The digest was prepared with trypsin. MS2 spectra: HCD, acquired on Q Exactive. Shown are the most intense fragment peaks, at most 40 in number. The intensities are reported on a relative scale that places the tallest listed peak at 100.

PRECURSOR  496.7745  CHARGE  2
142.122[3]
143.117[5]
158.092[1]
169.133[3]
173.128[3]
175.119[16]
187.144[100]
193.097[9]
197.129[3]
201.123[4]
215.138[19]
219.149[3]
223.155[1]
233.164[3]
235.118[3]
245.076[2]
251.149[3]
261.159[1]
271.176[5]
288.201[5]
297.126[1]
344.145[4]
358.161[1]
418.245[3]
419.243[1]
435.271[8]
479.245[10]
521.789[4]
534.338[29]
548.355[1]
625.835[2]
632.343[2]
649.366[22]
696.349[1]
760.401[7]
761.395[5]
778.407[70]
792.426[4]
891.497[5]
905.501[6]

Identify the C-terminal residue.
Arginine (R).

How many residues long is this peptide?
The peptide has 8 residues.

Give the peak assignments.
158.092 is y1-NH3, 175.119 is y1, 187.144 is a2, 197.129 is b2-H2O, 215.138 is b2, 233.164 is int. FL-CO, 245.076 is int. ED, 261.159 is int. FL, 271.176 is y2-NH3, 288.201 is y2, 344.145 is int. EDV, 358.161 is int. LED, 418.245 is y3-NH3, 435.271 is y3, 534.338 is y4, 632.343 is y5-NH3, 649.366 is y5, 760.401 is y6-H2O, 778.407 is y6, 891.497 is y7

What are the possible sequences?
* TLEDVFLR, 0.99

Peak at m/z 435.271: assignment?
m/z 435.271 is assigned as y3, that is, the last 3 residues (FLR), charge 1+.

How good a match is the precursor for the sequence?
Since the calculated m/z is 496.7742, the error works out to +0.6 ppm.

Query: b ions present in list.
b2.

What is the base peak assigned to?
The signal at m/z 187.144 corresponds to a2, namely the first 2 residues (TL), charge 1+, minus CO.